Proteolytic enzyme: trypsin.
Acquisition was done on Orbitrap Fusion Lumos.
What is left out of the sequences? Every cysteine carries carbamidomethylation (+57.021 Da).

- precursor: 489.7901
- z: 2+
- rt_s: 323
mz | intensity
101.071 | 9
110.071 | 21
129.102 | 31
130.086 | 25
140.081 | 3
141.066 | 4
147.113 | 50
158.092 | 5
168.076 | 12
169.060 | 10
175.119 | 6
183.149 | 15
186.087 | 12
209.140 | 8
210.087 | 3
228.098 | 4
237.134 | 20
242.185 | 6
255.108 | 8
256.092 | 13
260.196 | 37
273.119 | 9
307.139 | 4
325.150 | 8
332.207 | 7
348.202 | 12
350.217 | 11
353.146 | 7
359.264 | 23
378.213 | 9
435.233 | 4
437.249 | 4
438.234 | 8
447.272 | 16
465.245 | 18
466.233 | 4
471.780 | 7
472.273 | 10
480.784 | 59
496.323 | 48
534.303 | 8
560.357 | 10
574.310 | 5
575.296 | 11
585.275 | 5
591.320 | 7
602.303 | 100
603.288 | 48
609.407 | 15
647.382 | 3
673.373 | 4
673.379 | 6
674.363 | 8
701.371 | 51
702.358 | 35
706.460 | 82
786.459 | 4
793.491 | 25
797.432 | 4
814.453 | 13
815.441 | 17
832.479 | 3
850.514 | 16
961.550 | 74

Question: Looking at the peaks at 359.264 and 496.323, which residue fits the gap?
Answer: Peak-to-peak difference 137.059; matches histidine (H), residue mass 137.059.

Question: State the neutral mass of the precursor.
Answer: The neutral mass is 977.566 Da, from (m/z − 1.00728) × 2.

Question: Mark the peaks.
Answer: {"147.113": "y1 +K", "260.196": "y2 +L", "359.264": "y3 +V", "496.323": "y4 +H", "609.407": "y5 +I", "706.460": "y6 +P", "793.491": "y7 +S", "850.514": "y8 +G", "186.087": "b2 +QG", "273.119": "b3 +S", "129.102": "y1-18", "130.086": "y1-17", "242.185": "y2-18", "168.076": "b2-18", "169.060": "b2-17", "255.108": "b3-18", "256.092": "b3-17", "353.146": "b4-17", "465.245": "b5-18", "466.233": "b5-17", "602.303": "b6-18", "603.288": "b6-17", "701.371": "b7-18", "702.358": "b7-17", "814.453": "b8-18", "815.441": "b8-17", "101.071": "a1", "158.092": "a2", "480.784": "prec-18^2", "209.140": "internal HV-28", "237.134": "internal HV", "348.202": "internal PIH", "350.217": "internal IHV", "435.233": "internal SPIH", "447.272": "internal PIHV", "560.357": "internal PIHVL", "110.071": "Imm-H"}

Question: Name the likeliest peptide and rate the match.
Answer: QGSPIHVLK
Assignment confidence: high, 99%
Alternative assignments: n/a

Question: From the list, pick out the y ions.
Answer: y1, y2, y3, y4, y5, y6, y7 and y8.

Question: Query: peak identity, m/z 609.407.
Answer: m/z: 609.407 | Ion: y5 | Description: the last 5 residues (IHVLK), charge 1+

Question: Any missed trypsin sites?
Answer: No.